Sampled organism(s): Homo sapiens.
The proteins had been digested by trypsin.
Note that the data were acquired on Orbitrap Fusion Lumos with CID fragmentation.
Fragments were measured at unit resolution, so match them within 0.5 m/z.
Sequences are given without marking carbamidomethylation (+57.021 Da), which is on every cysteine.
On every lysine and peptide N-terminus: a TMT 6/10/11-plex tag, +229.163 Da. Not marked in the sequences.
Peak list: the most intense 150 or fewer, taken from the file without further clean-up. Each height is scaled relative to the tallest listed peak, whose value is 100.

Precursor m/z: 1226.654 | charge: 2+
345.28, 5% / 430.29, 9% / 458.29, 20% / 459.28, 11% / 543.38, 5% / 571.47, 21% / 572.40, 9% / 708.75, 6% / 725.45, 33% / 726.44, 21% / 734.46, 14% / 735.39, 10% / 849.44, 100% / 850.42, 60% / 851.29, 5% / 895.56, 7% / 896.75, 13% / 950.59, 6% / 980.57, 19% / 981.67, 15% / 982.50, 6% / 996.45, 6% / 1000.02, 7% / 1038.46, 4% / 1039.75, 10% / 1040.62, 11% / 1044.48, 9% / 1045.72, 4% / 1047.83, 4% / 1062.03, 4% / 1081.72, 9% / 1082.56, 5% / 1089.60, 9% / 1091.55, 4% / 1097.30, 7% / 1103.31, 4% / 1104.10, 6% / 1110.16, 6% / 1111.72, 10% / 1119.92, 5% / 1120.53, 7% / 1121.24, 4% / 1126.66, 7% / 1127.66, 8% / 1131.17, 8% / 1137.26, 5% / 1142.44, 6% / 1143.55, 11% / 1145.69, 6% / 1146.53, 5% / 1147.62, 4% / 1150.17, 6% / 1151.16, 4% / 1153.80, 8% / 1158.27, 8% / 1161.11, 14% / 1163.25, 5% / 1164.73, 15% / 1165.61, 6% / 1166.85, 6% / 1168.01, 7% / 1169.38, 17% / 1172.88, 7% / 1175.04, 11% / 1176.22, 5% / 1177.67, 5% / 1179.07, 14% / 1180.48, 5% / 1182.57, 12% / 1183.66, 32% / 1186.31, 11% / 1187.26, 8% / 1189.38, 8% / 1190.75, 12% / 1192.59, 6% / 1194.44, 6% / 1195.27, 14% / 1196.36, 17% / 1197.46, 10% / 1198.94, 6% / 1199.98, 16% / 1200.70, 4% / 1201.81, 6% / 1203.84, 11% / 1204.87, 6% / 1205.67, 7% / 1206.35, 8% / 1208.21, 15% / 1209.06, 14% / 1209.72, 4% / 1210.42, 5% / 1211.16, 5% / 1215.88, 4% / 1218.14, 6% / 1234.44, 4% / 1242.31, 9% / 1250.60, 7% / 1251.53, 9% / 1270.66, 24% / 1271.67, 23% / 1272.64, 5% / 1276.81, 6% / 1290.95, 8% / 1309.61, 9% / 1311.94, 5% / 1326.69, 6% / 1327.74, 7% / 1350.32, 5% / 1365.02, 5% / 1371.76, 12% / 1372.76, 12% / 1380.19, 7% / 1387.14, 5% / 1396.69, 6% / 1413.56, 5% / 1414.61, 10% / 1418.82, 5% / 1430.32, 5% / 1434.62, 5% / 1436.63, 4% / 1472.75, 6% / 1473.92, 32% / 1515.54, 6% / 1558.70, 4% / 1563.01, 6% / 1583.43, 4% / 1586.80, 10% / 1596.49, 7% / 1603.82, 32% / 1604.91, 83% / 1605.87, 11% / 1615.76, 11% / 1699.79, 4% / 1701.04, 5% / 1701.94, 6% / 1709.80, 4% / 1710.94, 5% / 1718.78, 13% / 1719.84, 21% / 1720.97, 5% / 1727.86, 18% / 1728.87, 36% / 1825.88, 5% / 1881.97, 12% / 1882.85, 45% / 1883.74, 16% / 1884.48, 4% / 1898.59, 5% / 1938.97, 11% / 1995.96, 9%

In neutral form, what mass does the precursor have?
It comes to 2451.293 Da, via (m/z − 1.00728) × 2.

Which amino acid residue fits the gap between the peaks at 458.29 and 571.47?
The gap amounts to 113.18; the matching residue is leucine or isoleucine (L/I) at residue mass 113.08.

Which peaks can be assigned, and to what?
- 725.45: y6
- 895.56: y8 +GL
- 1039.75: y10 +GS
- 1126.66: y11 +S
- 1183.66: y12 +G
- 1270.66: y13 +S
- 1371.76: y14 +T
- 1472.75: y15 +T
- 1603.82: y16 +M
- 1718.78: y17 +D
- 1881.97: y18 +Y
- 345.28: b1 +D
- 458.29: b2 +L
- 571.47: b3 +I
- 734.46: b4 +Y
- 849.44: b5 +D
- 980.57: b6 +M
- 1182.57: b8 +TT
- 1326.69: b10 +SG
- 1727.86: b15
- 1586.80: y16-NH3
- 1251.53: b9-H2O
- 1709.80: b15-H2O
- 430.29: a2
- 543.38: a3
- 1699.79: a15
- 572.40: b3 M+1
- 850.42: b5 M+1
- 1271.67: y13 M+1
- 1372.76: y14 M+1
- 1710.94: b15-H2O M+1

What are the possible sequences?
  DLIYDMTTSGSGSGLPLLVQR (prob. 0.99)

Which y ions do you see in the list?
y6, y8, y10, y11, y12, y13, y14, y15, y16, y17 and y18.

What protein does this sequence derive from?
TGF-beta receptor type-1 (TGFBR1, P36897), residues 179 to 199.

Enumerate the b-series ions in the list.
b1, b2, b3, b4, b5, b6, b8, b10 and b15.